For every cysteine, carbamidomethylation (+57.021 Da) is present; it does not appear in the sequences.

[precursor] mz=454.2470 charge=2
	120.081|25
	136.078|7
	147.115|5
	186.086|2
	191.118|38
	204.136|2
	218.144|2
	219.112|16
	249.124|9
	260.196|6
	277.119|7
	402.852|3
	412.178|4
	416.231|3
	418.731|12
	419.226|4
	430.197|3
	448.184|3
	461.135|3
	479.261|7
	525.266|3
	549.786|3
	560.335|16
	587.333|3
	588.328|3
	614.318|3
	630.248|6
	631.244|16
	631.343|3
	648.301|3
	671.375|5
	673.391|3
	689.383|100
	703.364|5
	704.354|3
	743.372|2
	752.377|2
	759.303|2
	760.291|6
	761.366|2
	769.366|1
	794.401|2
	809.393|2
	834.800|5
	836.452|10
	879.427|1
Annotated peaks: y6 (689.383) | a2 (191.118) | Imm-F (120.081) | b2 (219.112) | y5 (560.335) | y7²⁺ (418.731) | y7 (836.452) | FE-CO internal (249.124) | FE internal (277.119) | y2 (260.196) | y6-H2O (671.375) | y1 (147.115) | ENSV internal (430.197) | b6 (648.301) | b7-H2O (743.372)
Leading candidate: AFENSVIK
Match confidence: firm
PTMs: none
Precursor mass error: -1.8 ppm
Intensity explained: 69%
Cleavages seen: 5 of 7
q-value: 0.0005

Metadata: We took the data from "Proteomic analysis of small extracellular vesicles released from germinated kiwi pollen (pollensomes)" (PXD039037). The sample is from Actinidia chinensis. EVs pelleted by ultracentrifugation (100000 g) from germination medium, lysed in RIPA, S-trap trypsin digestion, RP-HPLC (C18 microflow) on TripleTOF 6600+, data-dependent acquisition (Top 30). The sample: material: extracellular vesicles from pollen; treatment: germinated pollen; medium: germination medium (10% sucrose, boric acid, calcium nitrate). Proteolysis: trypsin. Mass spectrometer: TripleTOF 6600.